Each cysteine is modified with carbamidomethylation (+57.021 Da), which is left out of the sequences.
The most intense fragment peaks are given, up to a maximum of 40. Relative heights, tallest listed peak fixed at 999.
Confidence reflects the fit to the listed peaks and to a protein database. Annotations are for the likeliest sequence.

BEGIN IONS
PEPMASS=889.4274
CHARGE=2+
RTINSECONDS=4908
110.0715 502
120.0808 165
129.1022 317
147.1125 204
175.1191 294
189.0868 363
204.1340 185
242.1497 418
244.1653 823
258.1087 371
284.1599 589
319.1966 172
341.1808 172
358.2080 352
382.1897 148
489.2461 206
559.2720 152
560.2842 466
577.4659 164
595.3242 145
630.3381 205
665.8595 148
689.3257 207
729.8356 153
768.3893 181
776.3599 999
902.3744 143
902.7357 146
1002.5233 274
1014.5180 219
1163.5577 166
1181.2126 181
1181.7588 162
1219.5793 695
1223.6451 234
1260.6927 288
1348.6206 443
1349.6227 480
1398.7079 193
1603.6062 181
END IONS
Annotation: 147.1125 = y(1) +K | 244.1653 = y(2) +P | 358.2080 = y(3) +N | 489.2461 = y(4) +M | 560.2842 = y(5) +A | 689.3257 = y(6) +E | 776.3599 = y(7) +S | 1002.5233 = y(9) +LI | 1219.5793 = y(11) +GC | 1348.6206 = y(12) +E | 189.0868 = b(2) +TS | 559.2720 = b(5) +IQE | 129.1022 = y(1)-H2O | 341.1808 = y(3)-NH3 | 729.8356 = y(13)-H2O++ | 284.1599 = b(3)-H2O | 242.1497 = internal IQ | 258.1087 = internal QE | 1349.6227 = y(12) isotope
Candidate peptides:
#1 TSIQEGCLISEAMNPK, 0.99
Theoretical neutral mass: 1776.8386 Da
Precursor mass error: +0.9 ppm
Backbone bonds with an ion: 11 of 15
Source protein: Uncharacterized protein (A0A0F7SJB3)
Position in protein: 271-286
Observed mass: 1776.840 Da

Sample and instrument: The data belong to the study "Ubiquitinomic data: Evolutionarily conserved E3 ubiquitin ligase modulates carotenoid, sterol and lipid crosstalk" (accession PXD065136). The sample comes from Phaffia rhodozyma. The sample: strain: CBS 6938; material: cells; time: 12 h culture; extract: K-ε-GG ubiquitin remnant peptide enrichment. The protein sample was treated with trypsin for digestion. Acquisition details: instrument Q Exactive HF-X, fragmentation HCD.